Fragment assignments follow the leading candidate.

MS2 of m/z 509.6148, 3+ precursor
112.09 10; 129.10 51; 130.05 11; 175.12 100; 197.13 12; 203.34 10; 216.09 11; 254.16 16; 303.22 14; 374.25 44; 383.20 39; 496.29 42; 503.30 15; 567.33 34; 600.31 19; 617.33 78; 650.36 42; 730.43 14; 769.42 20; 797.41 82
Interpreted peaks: y_1 (175.12), y_2 (303.22), y_3 (374.25), y_4 (503.30), y_5 (617.33), y_6 (730.43), b_2 (254.16), b_3 (383.20), b_4 (496.29), b_5 (567.33), b_7 (797.41), y_5-NH3 (600.31), b_6-H2O (650.36), a_7 (769.42), imm. R-NH3 (112.09)
Likeliest peptide: RPELATEINEAKR
Match probability: 0.99
Also possible: none close
Mods: none
Elemental formula: C64H111N21O22
Calculated mass: 1525.8213 Da
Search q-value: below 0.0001
Measured neutral mass: 1525.823 Da

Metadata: The analysed material came from Microbacterium sp. LEw-1055. Shotgun proteomics of the bacterium Microbacterium lemovicicum Viu22 exposed to 10 µM uranyl nitrate versus an untreated control, sampled at 30 min, 4 h and 24 h. Proteins were identified against a database derived from the strain's complete genome. Experimental condition: strain: Viu22. The proteins underwent trypsin digestion. The peptides were measured on Q Exactive HF.